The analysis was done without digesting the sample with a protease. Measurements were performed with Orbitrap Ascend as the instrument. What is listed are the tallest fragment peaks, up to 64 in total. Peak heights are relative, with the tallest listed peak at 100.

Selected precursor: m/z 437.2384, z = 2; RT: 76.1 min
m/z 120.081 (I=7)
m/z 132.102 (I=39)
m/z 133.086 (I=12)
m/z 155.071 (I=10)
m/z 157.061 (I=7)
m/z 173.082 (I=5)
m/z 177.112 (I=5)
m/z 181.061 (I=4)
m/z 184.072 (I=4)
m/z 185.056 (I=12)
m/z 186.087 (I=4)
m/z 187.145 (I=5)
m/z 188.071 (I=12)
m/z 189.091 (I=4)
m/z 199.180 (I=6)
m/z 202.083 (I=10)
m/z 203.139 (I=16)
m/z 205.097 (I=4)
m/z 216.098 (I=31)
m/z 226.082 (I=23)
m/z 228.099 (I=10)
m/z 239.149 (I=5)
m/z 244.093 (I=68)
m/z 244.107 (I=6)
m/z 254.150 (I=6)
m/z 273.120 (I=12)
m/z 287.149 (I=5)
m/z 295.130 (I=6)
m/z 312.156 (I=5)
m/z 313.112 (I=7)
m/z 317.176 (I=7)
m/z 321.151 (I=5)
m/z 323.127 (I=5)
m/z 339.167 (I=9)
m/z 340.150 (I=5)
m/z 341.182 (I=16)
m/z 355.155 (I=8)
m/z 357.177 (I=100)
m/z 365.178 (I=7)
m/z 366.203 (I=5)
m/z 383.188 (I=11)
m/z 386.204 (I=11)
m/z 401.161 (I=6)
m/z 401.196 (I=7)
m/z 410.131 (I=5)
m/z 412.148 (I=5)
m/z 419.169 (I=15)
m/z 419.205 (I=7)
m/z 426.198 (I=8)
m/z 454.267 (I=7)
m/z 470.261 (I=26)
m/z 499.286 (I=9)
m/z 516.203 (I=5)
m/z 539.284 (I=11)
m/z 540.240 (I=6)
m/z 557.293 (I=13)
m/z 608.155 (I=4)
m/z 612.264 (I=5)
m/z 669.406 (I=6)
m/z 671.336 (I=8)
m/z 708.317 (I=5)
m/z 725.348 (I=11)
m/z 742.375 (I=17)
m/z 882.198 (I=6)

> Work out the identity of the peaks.
132.102 (y(1)); 184.072 (internal-SN-H2O); 186.087 (internal-NA); 202.083 (internal-SN); 203.139 (y(2)); 216.098 (a(2)); 226.082 (b(2)-H2O); 244.093 (b(2)); 273.120 (internal-SNA); 339.167 (b(3)-H2O); 340.150 (b(3)-NH3); 357.177 (b(3)); 386.204 (y(4)-H2O); 470.261 (b(4)); 499.286 (y(5)-H2O); 539.284 (b(5)-H2O); 557.293 (b(5)); 671.336 (b(6)); 725.348 (b(7)-NH3); 742.375 (b(7))

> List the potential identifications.
NEILSNAL
Estimated confidence: high, 99%